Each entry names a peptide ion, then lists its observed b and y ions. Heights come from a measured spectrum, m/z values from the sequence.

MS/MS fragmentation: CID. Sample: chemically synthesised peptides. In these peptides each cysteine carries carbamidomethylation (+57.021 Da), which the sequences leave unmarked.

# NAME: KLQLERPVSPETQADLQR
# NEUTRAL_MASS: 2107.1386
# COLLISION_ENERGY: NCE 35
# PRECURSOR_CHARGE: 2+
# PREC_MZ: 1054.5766
Peak m/z	Int.	Annotation
416.262	61	y3
483.329	1	b4
531.289	4	y4
602.326	2	y5
612.372	4	b5
622.318	3	y11^2
639.364	3	b11^2
730.384	2	y6
748.894	29	y13^2
753.917	1	b13^2
768.473	23	b6
789.436	2	b14^2
813.416	5	y14^2
831.432	37	y7
846.949	6	b15^2
865.525	2	b7
869.958	6	y15^2
903.491	1	b16^2
933.987	7	y16^2
960.474	2	y8
964.594	7	b8
967.521	3	b17^2
990.529	13	y17^2
1144.559	15	y10
1148.679	2	b10
1243.628	6	y11
1277.721	39	b11
1340.680	64	y12
1378.769	2	b12
1496.782	5	y13
1506.828	3	b13
1577.865	4	b14
1692.891	100	b15
1805.976	5	b16
1934.034	10	b17

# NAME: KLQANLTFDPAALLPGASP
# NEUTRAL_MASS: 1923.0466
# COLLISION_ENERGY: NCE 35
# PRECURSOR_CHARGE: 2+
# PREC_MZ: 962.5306
Peak m/z	Int.	Annotation
428.214	41	y5
541.298	12	y6
635.843	2	b12^2
668.409	4	b6
692.385	4	b13^2
725.419	1	y8
748.927	12	b14^2
769.457	3	b7
796.456	2	y9
797.454	3	b15^2
825.964	2	b16^2
861.483	22	b17^2
893.509	16	y10
904.999	48	b18^2
916.525	12	b8
1008.536	4	y11
1031.552	19	b9
1155.604	2	y12
1199.642	4	b11
1256.652	4	y13
1270.679	7	b12
1383.763	22	b13
1496.847	100	b14
1721.958	1	b17

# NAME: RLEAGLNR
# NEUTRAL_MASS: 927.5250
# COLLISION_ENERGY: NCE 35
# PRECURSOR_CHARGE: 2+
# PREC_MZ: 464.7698
Peak m/z	Int.	Annotation
175.119	49	y1
230.137	1	y4^2
235.640	2	b4^2
264.150	2	b5^2
270.192	34	b2
289.162	5	y2
320.692	2	b6^2
330.177	2	y6^2
377.714	4	b7^2
386.719	4	y7^2
399.235	81	b3
402.246	7	y3
459.267	19	y4
470.272	12	b4
527.294	49	b5
530.305	100	y5
640.378	77	b6
659.347	48	y6
754.421	80	b7
772.431	78	y7

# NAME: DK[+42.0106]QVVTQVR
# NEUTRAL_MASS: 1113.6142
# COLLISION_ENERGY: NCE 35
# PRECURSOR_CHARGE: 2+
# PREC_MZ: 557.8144
Peak m/z	Int.	Annotation
175.119	8	y1
257.137	2	b4^2
274.187	21	y2
286.140	38	b2
301.685	5	y5^2
351.219	6	y6^2
357.195	11	b6^2
402.246	23	y3
414.198	31	b3
415.248	5	y7^2
421.224	4	b7^2
470.759	3	b8^2
500.301	10	y8^2
503.294	100	y4
513.267	59	b4
602.362	73	y5
612.335	60	b5
701.430	43	y6
713.383	16	b6
829.489	65	y7
841.441	11	b7
940.510	13	b8

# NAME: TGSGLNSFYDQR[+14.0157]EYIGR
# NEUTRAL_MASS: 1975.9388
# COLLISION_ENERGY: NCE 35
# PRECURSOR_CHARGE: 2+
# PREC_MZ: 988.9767
Peak m/z	Int.	Annotation
345.224	2	y3
416.214	3	b5
508.288	14	y4
525.770	1	y8^2
530.257	3	b6
617.289	2	b7
637.330	14	y5
680.836	2	y10^2
724.352	7	y11^2
735.336	2	b13^2
764.357	3	b8
781.373	4	y12^2
807.447	2	y6
816.868	1	b14^2
837.915	3	y13^2
866.426	5	y14^2
873.410	2	b15^2
901.921	4	b16^2
909.942	10	y15^2
927.421	5	b9
935.506	100	y7
938.453	5	y16^2
1042.448	33	b10
1050.533	3	y8
1170.506	2	b11
1213.596	2	y9
1340.623	3	b12
1469.666	11	b13
1632.729	2	b14
1745.813	1	b15
1802.834	5	b16

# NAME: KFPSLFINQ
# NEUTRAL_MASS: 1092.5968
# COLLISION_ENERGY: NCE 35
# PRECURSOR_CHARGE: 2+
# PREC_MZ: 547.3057
Peak m/z	Int.	Annotation
230.631	5	b4^2
261.119	59	y2
276.171	27	b2
373.223	5	b3
374.203	24	y3
417.250	6	b7^2
460.255	9	b4
474.271	3	b8^2
521.272	58	y4
573.340	58	b5
634.356	7	y5
720.408	38	b6
721.388	22	y6
818.441	45	y7
833.492	100	b7
947.535	31	b8
965.509	2	y8

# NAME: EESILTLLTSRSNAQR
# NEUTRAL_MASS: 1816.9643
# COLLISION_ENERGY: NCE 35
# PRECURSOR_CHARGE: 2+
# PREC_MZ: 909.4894
Peak m/z	Int.	Annotation
346.124	2	b3
374.215	2	y3
459.209	2	b4
488.258	3	y4
516.781	2	y9^2
572.293	1	b5
573.323	4	y10^2
575.290	14	y5
623.847	6	y11^2
673.340	2	b6
680.389	7	y12^2
722.886	2	b13^2
731.391	3	y6
736.931	3	y13^2
758.404	9	b14^2
780.447	100	y14^2
786.424	2	b7
818.423	3	y7
844.968	66	y15^2
919.470	2	y8
1000.556	1	b9
1032.554	4	y9
1145.639	2	y10
1243.689	8	b11
1246.686	3	y11
1330.721	2	b12
1359.770	1	y12
1444.764	4	b13
1515.801	4	b14
1643.860	21	b15

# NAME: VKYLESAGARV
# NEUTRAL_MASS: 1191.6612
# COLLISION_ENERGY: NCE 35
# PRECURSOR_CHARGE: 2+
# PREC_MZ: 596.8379
Peak m/z	Int.	Annotation
228.171	13	b2
274.187	4	y2
345.224	2	y3
391.234	14	b3
401.725	2	y8^2
402.246	13	y4
460.248	1	b9^2
473.283	10	y5
483.256	3	y9^2
504.318	13	b4
538.298	27	b10^2
547.304	47	y10^2
560.315	31	y6
633.361	10	b5
689.358	37	y7
720.393	4	b6
791.430	10	b7
802.442	39	y8
848.451	4	b8
919.488	4	b9
965.505	100	y9

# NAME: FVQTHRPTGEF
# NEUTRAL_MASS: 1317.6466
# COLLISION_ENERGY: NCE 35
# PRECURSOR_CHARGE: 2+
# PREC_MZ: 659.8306
Peak m/z	Int.	Annotation
247.144	8	b2
352.150	1	y3
375.203	7	b3
385.209	9	b6^2
422.209	5	y7^2
453.198	3	y4
472.733	3	y8^2
476.250	4	b4
484.259	6	b8^2
512.770	8	b9^2
536.762	29	y9^2
550.251	50	y5
577.291	100	b10^2
586.296	55	y10^2
613.309	16	b5
706.352	45	y6
769.410	49	b6
843.411	43	y7
866.463	2	b7
944.458	49	y8
967.511	2	b8
1024.532	2	b9
1072.517	22	y9
1153.575	1	b10

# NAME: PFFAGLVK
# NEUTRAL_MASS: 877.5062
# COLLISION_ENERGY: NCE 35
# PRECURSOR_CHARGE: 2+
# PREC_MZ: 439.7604
Peak m/z	Int.	Annotation
147.113	3	y1
245.128	26	b2
246.181	3	y2
359.265	1	y3
391.234	1	y7^2
392.197	6	b3
416.287	6	y4
463.234	2	b4
487.324	14	y5
633.340	6	b6
634.392	100	y6
732.408	6	b7
781.461	27	y7

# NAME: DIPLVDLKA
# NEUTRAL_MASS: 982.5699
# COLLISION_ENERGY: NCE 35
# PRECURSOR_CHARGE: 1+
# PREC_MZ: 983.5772
Peak m/z	Int.	Annotation
326.171	2	b3
331.234	3	y3
439.255	8	b4
446.261	11	y4
538.324	46	b5
545.329	8	y5
653.350	35	b6
755.466	100	y7
766.435	65	b7
868.550	65	y8
894.529	15	b8

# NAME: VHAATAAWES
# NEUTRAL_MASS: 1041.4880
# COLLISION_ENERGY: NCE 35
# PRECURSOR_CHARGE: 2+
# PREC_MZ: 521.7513
Peak m/z	Int.	Annotation
235.092	7	y2
237.135	2	b2
379.209	2	b4
404.709	21	b8^2
421.172	9	y3
469.230	100	b9^2
480.257	3	b5
492.209	3	y4
551.294	6	b6
563.246	1	y5
622.331	27	b7
664.294	1	y6
808.410	41	b8
937.453	4	b9

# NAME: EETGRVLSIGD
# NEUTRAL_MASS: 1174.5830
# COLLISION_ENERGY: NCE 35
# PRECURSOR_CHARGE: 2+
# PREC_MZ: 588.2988
Peak m/z	Int.	Annotation
191.066	30	y2
259.092	9	b2
287.135	1	b5^2
304.150	26	y3
336.669	1	b6^2
360.140	5	b3
380.222	1	y7^2
391.182	83	y4
393.211	4	b7^2
408.732	4	y8^2
417.162	4	b4
436.727	9	b8^2
459.256	15	y9^2
493.269	48	b9^2
504.266	29	y5
521.780	58	b10^2
523.777	18	y10^2
573.263	46	b5
603.335	11	y6
672.331	30	b6
759.436	14	y7
785.415	100	b7
816.457	32	y8
872.447	44	b8
917.505	26	y9
985.531	39	b9
1042.553	1	b10
1046.548	1	y10